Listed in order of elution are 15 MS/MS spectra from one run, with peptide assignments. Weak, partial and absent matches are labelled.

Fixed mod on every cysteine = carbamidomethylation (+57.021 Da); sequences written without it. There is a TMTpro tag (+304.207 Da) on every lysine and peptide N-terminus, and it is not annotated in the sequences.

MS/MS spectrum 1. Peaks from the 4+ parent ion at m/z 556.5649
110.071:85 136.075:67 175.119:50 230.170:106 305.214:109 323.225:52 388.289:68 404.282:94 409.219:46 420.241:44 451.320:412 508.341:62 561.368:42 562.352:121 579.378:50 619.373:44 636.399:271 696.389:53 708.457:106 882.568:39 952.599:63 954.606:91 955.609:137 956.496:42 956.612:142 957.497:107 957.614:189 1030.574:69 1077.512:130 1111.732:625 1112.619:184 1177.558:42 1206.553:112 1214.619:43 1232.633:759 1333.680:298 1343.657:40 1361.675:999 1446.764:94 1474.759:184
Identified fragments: 110.071 (imm(H)), 305.214 (cleaved tag), 451.320 (y(1)), 561.368 (y(2)-H2O), 562.352 (y(2)-NH3), 579.378 (y(2)), 619.373 (y(3)-NH3), 636.399 (y(3)), 1030.574 (b(6)), 1214.619 (b(8)-H2O), 1232.633 (b(8)), 1333.680 (a(9)), 1343.657 (b(9)-H2O), 1361.675 (b(9)), 1446.764 (a(10)), 1474.759 (b(10))
First choice: RHVFGESDELIGQK
Match probability: 99%
Mods: only the fixed ones
Elemental formula: C86[13C]14H161N23[15N]4O29
Order taken from the database: R1-E6, S7-D8

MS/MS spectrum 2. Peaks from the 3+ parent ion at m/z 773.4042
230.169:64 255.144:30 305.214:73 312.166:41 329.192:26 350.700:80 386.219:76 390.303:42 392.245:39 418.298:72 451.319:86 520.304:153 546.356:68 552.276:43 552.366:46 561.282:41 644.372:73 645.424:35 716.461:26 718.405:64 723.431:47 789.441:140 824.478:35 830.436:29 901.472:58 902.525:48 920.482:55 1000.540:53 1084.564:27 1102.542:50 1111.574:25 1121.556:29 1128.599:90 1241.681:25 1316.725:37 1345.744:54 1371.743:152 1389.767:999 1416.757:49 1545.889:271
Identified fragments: 305.214 (cleaved tag), 392.245 (b(1)), 451.319 (y(1)), 520.304 (b(2)), 552.366 (y(2)), 718.405 (b(4)), 723.431 (y(4)), 789.441 (b(5)), 824.478 (y(5)), 920.482 (b(6)), 1084.564 (y(7)), 1121.556 (b(8))
First choice: SQPTAMNSIMETGNTK
Match probability: 99%
Mods: only the fixed ones
Elemental formula: C84[13C]14H166N22[15N]4O33S2
Order taken from the database: P3-T4, N7-S8, M10-E11, G13-N14
Likely co-fragmented peptide: LQVAGEITTGPR [z=2] - 329.192 (y(3)), 546.356 (b(2)), 644.372 (y(6)), 645.424 (b(3)), 716.461 (b(4)), 830.436 (y(8)), 901.472 (y(9)), 902.525 (b(6)), 1000.540 (y(10)), 1128.599 (y(11))

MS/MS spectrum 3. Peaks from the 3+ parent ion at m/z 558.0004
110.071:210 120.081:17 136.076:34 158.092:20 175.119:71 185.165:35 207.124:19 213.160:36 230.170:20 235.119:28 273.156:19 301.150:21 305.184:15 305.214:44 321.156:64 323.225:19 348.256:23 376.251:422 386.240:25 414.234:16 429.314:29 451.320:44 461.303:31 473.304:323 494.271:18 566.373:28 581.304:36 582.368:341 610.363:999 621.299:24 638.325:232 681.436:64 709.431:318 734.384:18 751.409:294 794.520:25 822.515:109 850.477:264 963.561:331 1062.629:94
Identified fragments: 110.071 (imm(H)), 136.076 (imm(Y)), 158.092 (y(1)-NH3), 175.119 (y(1)), 185.165 (int(VL-CO)), 207.124 (int(PH-CO)), 213.160 (int(VL)), 235.119 (int(PH)), 301.150 (int(GSGV)), 305.214 (cleaved tag), 321.156 (y(2)-NH3), 348.256 (a(1)), 376.251 (b(1)), 473.304 (b(2)), 494.271 (y(4)), 581.304 (y(5)), 582.368 (a(3)), 610.363 (b(3)), 621.299 (y(6)-NH3), 638.325 (y(6)), 681.436 (a(4)), 709.431 (b(4)), 734.384 (y(7)-NH3), 751.409 (y(7)), 794.520 (a(5)), 822.515 (b(5)), 850.477 (y(8)), 963.561 (y(9)), 1062.629 (y(10))
First choice: APHVLVLGSGVYR
Match probability: 99%
Mods: only the fixed ones
Elemental formula: C71[13C]7H127N19[15N]2O19
Order taken from the database: G10-Y12

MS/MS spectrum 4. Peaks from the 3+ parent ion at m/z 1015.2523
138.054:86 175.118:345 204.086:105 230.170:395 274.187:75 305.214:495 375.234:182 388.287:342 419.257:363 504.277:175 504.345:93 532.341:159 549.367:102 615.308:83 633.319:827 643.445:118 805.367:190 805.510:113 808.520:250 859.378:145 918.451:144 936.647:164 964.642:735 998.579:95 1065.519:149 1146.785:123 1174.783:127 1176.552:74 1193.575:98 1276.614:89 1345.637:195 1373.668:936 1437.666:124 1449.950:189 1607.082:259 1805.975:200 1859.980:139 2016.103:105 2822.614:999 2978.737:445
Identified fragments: 175.118 (y(1)), 274.187 (y(2)), 305.214 (cleaved tag), 375.234 (y(3)), 419.257 (b(1)), 504.277 (y(4)), 504.345 (a(2)), 532.341 (b(2)), 615.308 (y(5)-H2O), 633.319 (y(5)), 643.445 (int(LKP)), 805.367 (y(7)), 918.451 (y(8)), 936.647 (a(3)), 964.642 (b(3)), 1065.519 (y(9)), 1146.785 (a(5)), 1174.783 (b(5)), 1176.552 (y(10)-NH3), 1193.575 (y(10)), 1276.614 (y(11)-CH4SO), 1373.668 (y(12)-CH4SO), 1437.666 (y(12)), 1607.082 (b(6)), 1805.975 (y(13)-CH4SO), 2016.103 (y(15)-CH4SO)
First choice: NLKPIKPM(ox)QFLGDEETVR
Match probability: 99%
Mods: oxidation on M8
Elemental formula: C118[13C]21H230N28[15N]6O38S
Order taken from the database: P4-I5, P7-M8, G12-D13

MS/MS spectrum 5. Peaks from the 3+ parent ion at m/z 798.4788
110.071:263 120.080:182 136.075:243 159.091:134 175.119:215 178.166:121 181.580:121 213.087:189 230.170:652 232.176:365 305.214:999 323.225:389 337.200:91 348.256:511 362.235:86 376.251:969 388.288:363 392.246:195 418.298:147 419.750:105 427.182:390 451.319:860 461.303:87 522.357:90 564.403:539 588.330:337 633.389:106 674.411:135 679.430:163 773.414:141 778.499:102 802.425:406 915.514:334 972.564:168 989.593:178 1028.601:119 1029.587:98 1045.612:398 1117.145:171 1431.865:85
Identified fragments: 213.087 (int(PD)), 305.214 (cleaved tag), 348.256 (a(1)), 376.251 (b(1)), 427.182 (int(PDVD)), 451.319 (y(1)), 564.403 (y(2)), 588.330 (b(3)), 674.411 (b(7)++), 679.430 (y(3)), 778.499 (y(4)), 802.425 (b(5)), 915.514 (b(6)), 972.564 (y(6)-NH3), 989.593 (y(6)), 1028.601 (y(7)-H2O), 1029.587 (y(7)-NH3)
First choice: APDVDIKGPNVDIK
Match probability: 99%
Mods: only the fixed ones
Elemental formula: C89[13C]21H184N20[15N]6O31
Order taken from the database: P2-D3, V4-D5, P9-N10

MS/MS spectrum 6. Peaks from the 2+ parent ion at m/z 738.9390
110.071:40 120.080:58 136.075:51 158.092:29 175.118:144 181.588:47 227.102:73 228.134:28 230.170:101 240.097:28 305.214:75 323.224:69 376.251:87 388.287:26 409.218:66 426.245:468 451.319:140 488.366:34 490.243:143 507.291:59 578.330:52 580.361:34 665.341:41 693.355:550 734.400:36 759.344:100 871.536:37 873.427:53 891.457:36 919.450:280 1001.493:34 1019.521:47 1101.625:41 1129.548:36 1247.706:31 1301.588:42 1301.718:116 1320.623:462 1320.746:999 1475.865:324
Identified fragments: 158.092 (y(1)-NH3), 175.118 (y(1)), 305.214 (cleaved tag), 376.251 (b(1)), 734.400 (b(4)), 871.536 (y(7)), 1101.625 (y(9))
First choice: ATEQLQTILR
Match probability: 90%
Mods: only the fixed ones
Elemental formula: C58[13C]7H114N16[15N]2O20
Order taken from the database: T2-E3, L5-L9
Likely co-fragmented peptide: AMADPEVQQIMSDPAM(ox)R [z=3] - 490.243 (y(4)), 507.291 (b(2)), 578.330 (b(3)), 693.355 (b(4)), 919.450 (b(6))

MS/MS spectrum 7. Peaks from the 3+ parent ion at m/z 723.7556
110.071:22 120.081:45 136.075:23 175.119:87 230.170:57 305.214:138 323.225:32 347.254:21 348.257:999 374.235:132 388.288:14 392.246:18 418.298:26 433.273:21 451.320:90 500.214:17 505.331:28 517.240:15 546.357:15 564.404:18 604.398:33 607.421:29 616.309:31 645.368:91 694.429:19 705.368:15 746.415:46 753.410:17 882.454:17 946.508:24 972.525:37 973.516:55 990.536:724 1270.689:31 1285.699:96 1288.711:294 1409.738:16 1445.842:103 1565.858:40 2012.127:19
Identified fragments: 120.081 (imm(F)), 175.119 (y(1)), 305.214 (cleaved tag), 418.298 (b(1)), 505.331 (b(2)), 604.398 (b(3)), 607.421 (y(2)), 1565.858 (y(12))
First choice: LSVPSGFSVTAPDKR
Match probability: 90%
Mods: only the fixed ones
Elemental formula: C85[13C]14H163N21[15N]4O28
Order taken from the database: P4-D13

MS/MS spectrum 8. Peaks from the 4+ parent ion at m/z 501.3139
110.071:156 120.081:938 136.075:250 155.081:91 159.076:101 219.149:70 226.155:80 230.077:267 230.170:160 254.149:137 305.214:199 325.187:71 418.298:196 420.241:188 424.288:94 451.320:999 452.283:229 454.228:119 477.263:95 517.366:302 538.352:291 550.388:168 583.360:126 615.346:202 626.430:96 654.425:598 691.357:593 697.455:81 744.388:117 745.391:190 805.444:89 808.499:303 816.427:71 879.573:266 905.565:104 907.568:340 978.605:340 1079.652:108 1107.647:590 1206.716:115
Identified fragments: 110.071 (imm(H)), 120.081 (imm(F)), 155.081 (int(PG)), 254.149 (int(PGV)), 305.214 (cleaved tag), 325.187 (int(PGVA)), 418.298 (b(1)), 451.320 (y(1)), 454.228 (int(PGVAE)), 517.366 (b(2)), 550.388 (y(2)), 626.430 (a(3)), 654.425 (b(3)), 697.455 (y(3)), 808.499 (b(5)), 879.573 (a(6)), 907.568 (b(6)), 978.605 (b(7)), 1079.652 (a(8)), 1107.647 (b(8)), 1206.716 (b(9))
First choice: LVHPGVAEVVFVK
Match probability: 99%
Mods: only the fixed ones
Elemental formula: C83[13C]14H158N18[15N]4O22
Order taken from the database: P4-G5

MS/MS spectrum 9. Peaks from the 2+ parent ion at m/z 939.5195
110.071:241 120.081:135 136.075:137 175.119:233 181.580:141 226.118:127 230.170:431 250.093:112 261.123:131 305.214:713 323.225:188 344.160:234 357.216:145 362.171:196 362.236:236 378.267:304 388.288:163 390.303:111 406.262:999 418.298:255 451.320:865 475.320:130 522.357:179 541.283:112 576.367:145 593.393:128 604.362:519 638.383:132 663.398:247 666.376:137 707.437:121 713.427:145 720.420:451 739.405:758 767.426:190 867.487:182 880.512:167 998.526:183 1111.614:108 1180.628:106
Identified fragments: 120.081 (imm(F)), 136.075 (imm(Y)), 261.123 (int(PY)), 305.214 (cleaved tag), 344.160 (int(PYT-H2O)), 362.171 (int(PYT)), 378.267 (a(1)), 406.262 (b(1)), 451.320 (y(1)), 475.320 (a(2)), 638.383 (a(3)), 663.398 (y(3)), 666.376 (b(3)), 720.420 (y(4)), 767.426 (b(4)), 867.487 (y(5)), 880.512 (b(5)), 998.526 (y(6)), 1111.614 (y(7))
First choice: TPYTIMFGPDK
Match probability: 99%
Mods: only the fixed ones
Elemental formula: C75[13C]14H138N14[15N]4O23S
Order taken from the database: P2-Y3, P9-D10

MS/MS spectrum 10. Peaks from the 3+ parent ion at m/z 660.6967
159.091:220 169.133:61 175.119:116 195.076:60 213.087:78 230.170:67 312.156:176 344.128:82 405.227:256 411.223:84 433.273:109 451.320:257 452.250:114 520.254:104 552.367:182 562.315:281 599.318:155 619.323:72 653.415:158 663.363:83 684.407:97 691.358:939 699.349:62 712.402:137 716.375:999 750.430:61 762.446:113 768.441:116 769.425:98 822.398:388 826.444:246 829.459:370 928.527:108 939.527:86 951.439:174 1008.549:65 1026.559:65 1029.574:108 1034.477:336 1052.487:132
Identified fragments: 159.091 (imm(W)), 451.320 (y(1)), 452.250 (b(1)), 552.367 (y(2)), 599.318 (b(2)), 653.415 (y(3)), 684.407 (a(3)), 712.402 (b(3)), 750.430 (y(4)-H2O), 762.446 (b(5)-CH4SO), 768.441 (y(4)), 769.425 (b(4)), 826.444 (b(5)), 939.527 (b(6)), 1008.549 (b(7)-H2O), 1026.559 (b(7))
First choice: M(ox)FIGGLSWDTTK
Match probability: 99%
Mods: oxidation on M1
Elemental formula: C78[13C]14H144N16[15N]4O25S
Order taken from the database: none
Likely co-fragmented peptide: GAEEMETVIPVDVMR [z=3] - 175.119 (y(1)), 405.227 (y(3)), 433.273 (b(2)), 520.254 (y(4)), 562.315 (b(3)), 619.323 (y(5)), 691.358 (b(4)), 716.375 (y(6)), 822.398 (b(5)), 829.459 (y(7)), 928.527 (y(8)), 951.439 (b(6)), 1029.574 (y(9)), 1052.487 (b(7))

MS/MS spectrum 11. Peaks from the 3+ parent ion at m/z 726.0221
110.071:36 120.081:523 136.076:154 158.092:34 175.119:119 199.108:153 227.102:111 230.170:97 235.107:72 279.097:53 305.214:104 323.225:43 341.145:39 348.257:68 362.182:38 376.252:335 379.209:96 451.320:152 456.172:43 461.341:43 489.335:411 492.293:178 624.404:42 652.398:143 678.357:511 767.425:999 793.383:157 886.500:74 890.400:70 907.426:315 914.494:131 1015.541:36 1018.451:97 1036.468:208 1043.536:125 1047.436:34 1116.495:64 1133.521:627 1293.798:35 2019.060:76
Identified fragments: 120.081 (imm(F)), 136.076 (imm(Y)), 158.092 (y(1)-NH3), 175.119 (y(1)), 199.108 (int(EP-CO)), 227.102 (int(EP)), 279.097 (int(YD)), 305.214 (cleaved tag), 341.145 (int(PEN)), 348.257 (a(1)), 362.182 (y(3)-NH3), 376.252 (b(1)), 379.209 (y(3)), 456.172 (int(PEND)), 461.341 (a(2)), 489.335 (b(2)), 492.293 (y(4)), 624.404 (a(3)), 652.398 (b(3)), 678.357 (y(6)), 767.425 (b(4)), 793.383 (y(7)), 886.500 (a(5)), 890.400 (y(8)-NH3), 907.426 (y(8)), 914.494 (b(5)), 1015.541 (a(6)), 1018.451 (y(9)-H2O), 1036.468 (y(9)), 1043.536 (b(6)), 1116.495 (y(10)-NH3), 1133.521 (y(10))
First choice: ALYDFEPENDGELGFR
Match probability: 99%
Mods: only the fixed ones
Elemental formula: C92[13C]7H143N21[15N]2O32
Order taken from the database: G11-E12, G14-F15

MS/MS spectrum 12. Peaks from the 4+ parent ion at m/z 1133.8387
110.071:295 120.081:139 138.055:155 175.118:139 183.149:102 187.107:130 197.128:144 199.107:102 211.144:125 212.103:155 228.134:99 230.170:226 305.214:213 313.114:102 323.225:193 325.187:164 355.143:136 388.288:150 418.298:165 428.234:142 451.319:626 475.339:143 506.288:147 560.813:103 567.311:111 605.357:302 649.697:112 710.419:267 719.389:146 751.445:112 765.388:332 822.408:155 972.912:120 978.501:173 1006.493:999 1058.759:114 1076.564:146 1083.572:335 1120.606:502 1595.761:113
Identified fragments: 183.149 (int(PL-CO)), 187.107 (int(VS)), 199.107 (int(TP)), 211.144 (int(PL)), 212.103 (int(PN)), 228.134 (int(LN)), 305.214 (cleaved tag), 325.187 (int(PLN)), 355.143 (int(PPC)), 451.319 (y(1)), 506.288 (b(3)), 560.813 (y(7)++), 567.311 (int(PLNLE)), 605.357 (b(4)), 710.419 (y(3)), 765.388 (b(5)), 822.408 (b(6)), 978.501 (a(8)), 1006.493 (b(8)), 1120.606 (y(7))
First choice: SGGVCGPSPPCITTVSVNESLLTPLNLEIDPNAQCVK
Match probability: 60%

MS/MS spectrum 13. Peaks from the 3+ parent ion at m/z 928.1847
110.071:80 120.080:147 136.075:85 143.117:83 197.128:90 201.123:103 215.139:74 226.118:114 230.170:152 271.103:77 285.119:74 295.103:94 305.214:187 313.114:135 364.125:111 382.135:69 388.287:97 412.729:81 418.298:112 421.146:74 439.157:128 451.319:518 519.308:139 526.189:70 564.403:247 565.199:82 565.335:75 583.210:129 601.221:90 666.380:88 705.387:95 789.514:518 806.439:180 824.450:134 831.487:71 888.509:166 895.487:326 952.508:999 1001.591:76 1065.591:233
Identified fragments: 197.128 (int(IT-H2O)), 201.123 (int(IS)), 215.139 (int(IT)), 226.118 (int(PQ)), 305.214 (cleaved tag), 451.319 (y(1)), 564.403 (y(2)), 565.335 (b(2)), 666.380 (b(3)), 789.514 (y(4)), 806.439 (b(5)-H2O), 824.450 (b(5)), 831.487 (b(6)-CH4SO), 888.509 (b(7)-CH4SO), 895.487 (b(6)), 952.508 (b(7)), 1001.591 (b(8)-CH4SO), 1065.591 (b(8))
First choice: M(ox)ITSAAGIISLLDEEEPQLK
Match probability: 90%
Mods: oxidation on M1
Elemental formula: C110[13C]14H210N24[15N]4O40S
Order taken from the database: M1-I2, S4-A5, I9-E16, P17-Q18

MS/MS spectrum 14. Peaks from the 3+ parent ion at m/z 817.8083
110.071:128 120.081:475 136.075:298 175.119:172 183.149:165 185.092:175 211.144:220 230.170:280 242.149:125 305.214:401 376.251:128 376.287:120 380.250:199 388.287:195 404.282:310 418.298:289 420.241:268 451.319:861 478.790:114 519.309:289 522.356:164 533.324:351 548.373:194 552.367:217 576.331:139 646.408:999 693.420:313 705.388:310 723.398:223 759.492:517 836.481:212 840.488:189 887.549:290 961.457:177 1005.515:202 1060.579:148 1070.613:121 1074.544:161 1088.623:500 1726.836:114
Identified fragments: 120.081 (imm(F)), 183.149 (int(PL-CO)), 211.144 (int(PL)), 242.149 (int(LQ)), 305.214 (cleaved tag), 420.241 (b(1)), 451.319 (y(1)), 522.356 (y(2)), 533.324 (b(2)), 646.408 (b(3)), 693.420 (y(4)), 759.492 (b(4)), 840.488 (y(5)), 887.549 (b(5)), 1070.613 (b(7)-H2O), 1088.623 (b(7))
First choice: DIILQSNPLLEAFGNAK
Match probability: 99%
Mods: only the fixed ones
Elemental formula: C99[13C]14H185N23[15N]4O32
Order taken from the database: S6-N7, P8-A12, G14-N15

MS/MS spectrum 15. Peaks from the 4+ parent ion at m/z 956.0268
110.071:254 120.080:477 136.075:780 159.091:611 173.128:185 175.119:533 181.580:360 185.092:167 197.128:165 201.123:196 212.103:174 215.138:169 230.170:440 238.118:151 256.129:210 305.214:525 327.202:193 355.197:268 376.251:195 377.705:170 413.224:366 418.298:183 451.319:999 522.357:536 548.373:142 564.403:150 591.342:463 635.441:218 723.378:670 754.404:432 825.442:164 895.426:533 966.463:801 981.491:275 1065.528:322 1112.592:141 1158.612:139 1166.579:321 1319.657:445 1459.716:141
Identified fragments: 136.075 (imm(Y)), 238.118 (int(PSA-H2O)), 256.129 (int(PSA)), 305.214 (cleaved tag), 376.251 (b(1)), 451.319 (y(1)), 522.357 (y(2)), 591.342 (b(4)), 635.441 (y(3)), 754.404 (b(5)), 825.442 (b(6)), 981.491 (b(8)-H2O), 1112.592 (b(9)), 1158.612 (b(21)++)
First choice: AASGYASSLLPSAGPRPEVEALDASLEELLAK
Match probability: 90%
Mods: only the fixed ones
Elemental formula: C157[13C]14H280N38[15N]4O55
Order taken from the database: A2-G4, S7-L9, L10-A21, L22-L29

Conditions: The biological source of the sample is Mus musculus. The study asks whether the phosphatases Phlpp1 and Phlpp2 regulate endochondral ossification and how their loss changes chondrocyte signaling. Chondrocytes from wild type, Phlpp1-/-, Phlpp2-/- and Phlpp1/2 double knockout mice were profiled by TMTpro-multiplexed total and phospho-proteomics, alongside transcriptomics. The sample: material: chondrocytes; extract: total protein (unenriched); fraction: 05. Enzyme: trypsin. Run on Orbitrap Fusion Lumos.